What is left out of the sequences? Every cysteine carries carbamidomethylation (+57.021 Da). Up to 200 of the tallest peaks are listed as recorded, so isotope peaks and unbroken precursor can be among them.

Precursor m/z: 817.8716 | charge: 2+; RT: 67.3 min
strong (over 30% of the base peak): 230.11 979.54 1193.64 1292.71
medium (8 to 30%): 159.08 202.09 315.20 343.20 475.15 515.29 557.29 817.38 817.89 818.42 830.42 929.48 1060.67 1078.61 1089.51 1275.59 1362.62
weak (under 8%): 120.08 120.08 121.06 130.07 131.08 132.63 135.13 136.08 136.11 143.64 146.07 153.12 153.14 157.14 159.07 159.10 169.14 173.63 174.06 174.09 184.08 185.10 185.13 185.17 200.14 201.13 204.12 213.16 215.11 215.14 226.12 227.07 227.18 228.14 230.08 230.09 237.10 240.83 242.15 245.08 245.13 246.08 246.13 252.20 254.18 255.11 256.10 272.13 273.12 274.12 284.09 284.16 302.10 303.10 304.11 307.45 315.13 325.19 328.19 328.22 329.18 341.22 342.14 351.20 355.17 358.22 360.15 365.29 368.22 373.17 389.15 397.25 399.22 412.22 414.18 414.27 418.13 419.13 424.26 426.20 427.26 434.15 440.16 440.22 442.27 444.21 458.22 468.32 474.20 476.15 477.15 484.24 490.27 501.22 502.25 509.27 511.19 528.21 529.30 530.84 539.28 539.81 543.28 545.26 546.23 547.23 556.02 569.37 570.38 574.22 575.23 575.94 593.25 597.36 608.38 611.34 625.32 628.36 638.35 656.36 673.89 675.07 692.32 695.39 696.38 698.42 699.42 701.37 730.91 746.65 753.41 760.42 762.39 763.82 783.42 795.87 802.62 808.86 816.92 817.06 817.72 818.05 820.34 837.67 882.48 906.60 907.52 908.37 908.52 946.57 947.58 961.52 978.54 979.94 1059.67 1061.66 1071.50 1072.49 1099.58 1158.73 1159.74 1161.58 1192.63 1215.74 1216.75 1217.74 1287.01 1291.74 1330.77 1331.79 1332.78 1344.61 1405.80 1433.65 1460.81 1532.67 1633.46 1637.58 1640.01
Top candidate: NSASWCVEWFNTK[+6.0201] [confident, 99%]
PTMs: a heavy SILAC label on K13
Calculated monoisotopic mass: 1633.7291 Da
Explained intensity: 18%
Bond coverage: 11 of 12
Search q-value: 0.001
Taxon: Homo sapiens
Precursor neutral mass: 1633.729 Da
Order not shown by the fragments: N1-S2
Annotation: {"135.13": "y1-H2O+", "136.11": "y1-NH3+", "153.14": "y1+", "174.09": "a2+", "184.08": "b2-H2O+", "202.09": "b2+", "245.13": "a3+", "254.18": "y2+", "255.11": "b3-H2O+", "256.10": "b3-NH3+", "273.12": "b3+", "274.12": "b3+ M+1", "342.14": "b4-H2O+", "351.20": "y3-NH3+", "360.15": "b4+", "368.22": "y3+", "389.15": "int. CVE", "434.15": "int. SWC", "515.29": "y4+", "528.21": "b5-H2O+", "545.26": "y8++", "546.23": "b5+", "547.23": "b5+ M+1", "575.23": "int. WCVE", "701.37": "y5+", "808.86": "p-H2O++", "830.42": "y6+", "929.48": "y7+", "1071.50": "y8-H2O+", "1072.49": "y8-NH3+", "1089.51": "y8+", "1275.59": "y9+", "1344.61": "y10-H2O+", "1362.62": "y10+", "1433.65": "y11+"}

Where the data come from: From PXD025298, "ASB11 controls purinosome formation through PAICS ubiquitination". Species: Homo sapiens. Conditions of this sample: material: kidney cells; treatment: proteasome inhibitor MG132; dose: 1 mM; time: 16 hours; medium: SILAC DMEM with 10% dialyzed fetal bovine serum; extract: K-ε-GG ubiquitin remnant peptide enrichment; method: SILAC (heavy Arg10/Lys6 vs light), Orbitrap Elite; silac mix: ASB11 overexpression (heavy) vs empty vector (light). The protease used was trypsin. The fragmentation method was HCD.